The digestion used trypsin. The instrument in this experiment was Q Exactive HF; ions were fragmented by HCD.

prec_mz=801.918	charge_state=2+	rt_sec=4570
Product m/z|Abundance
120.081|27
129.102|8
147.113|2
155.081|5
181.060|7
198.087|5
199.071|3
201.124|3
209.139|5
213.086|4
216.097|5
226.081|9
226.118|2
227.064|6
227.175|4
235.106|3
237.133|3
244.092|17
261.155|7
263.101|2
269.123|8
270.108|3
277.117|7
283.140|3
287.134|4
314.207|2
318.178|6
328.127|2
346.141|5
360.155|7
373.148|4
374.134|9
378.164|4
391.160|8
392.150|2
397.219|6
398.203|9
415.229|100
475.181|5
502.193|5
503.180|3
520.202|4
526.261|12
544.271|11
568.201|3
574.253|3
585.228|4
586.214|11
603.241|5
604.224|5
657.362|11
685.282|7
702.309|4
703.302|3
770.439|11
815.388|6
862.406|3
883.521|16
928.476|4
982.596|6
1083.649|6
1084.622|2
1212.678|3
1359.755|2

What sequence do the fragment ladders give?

Precursor at m/z 801.918 and 2+, hence neutral mass 1601.821 Da.

y ladder from the C-terminus, baseline water + proton = 19.018:
y1 147.113: +128.095 = K
y2 261.155: +114.042 = N
y3 318.178: +57.023 = G
y4 415.229: +97.051 = P
y5 544.271: +129.042 = E
y6 657.362: +113.091 = L/I
y7 770.439: +113.077 = L/I
y8 883.521: +113.082 = L/I
y9 982.596: +99.075 = V
y10 1083.649: +101.053 = T
y11 1212.678: +129.029 = E
y12 1359.755: +147.077 = F
Between the last y ion and the whole peptide (MH+): 243.07 = possibly D + Q, or E + N (order not shown)

b ladder, read from the N-terminal end, beginning with a proton (1.007):
b2 244.092: +243.085 = possibly D + Q, or E + N, or G + W (order not shown)
b3 391.160: +147.068 = F
b4 520.202: +129.042 = E

Reading, N- to C-terminus: {243.085}FETVLLLEPGNK (unresolved stretches are given as masses). L is written for L/I.

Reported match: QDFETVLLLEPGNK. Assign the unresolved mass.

Gap 243.085 -> QD (243.086)
The peptide's calculated mass is 1601.830 Da.

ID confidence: firm, 99%
Ions assigned: 120.081 F immonium, 129.102 y1-18, 147.113 y1, 155.081 int. PG, 201.124 int. TV, 216.097 a2, 226.081 b2-18, 227.064 b2-17, 227.175 int. LL, 235.106 int. DF-28, 244.092 b2, 261.155 y2, 263.101 int. DF, 269.123 int. PGN, 277.117 int. FE, 314.207 int. TVL, 318.178 y3, 360.155 int. FET-18, 373.148 b3-18, 374.134 b3-17, 378.164 int. FET, 391.160 b3, 397.219 y4-18, 398.203 y4-17, 415.229 y4, 502.193 b4-18, 503.180 b4-17, 520.202 b4, 526.261 y5-18, 544.271 y5, 603.241 b5-18, 604.224 b5-17, 657.362 y6, 702.309 b6-18, 770.439 y7, 815.388 b7-18, 883.521 y8, 928.476 b8-18, 982.596 y9, 1083.649 y10, 1212.678 y11, 1359.755 y12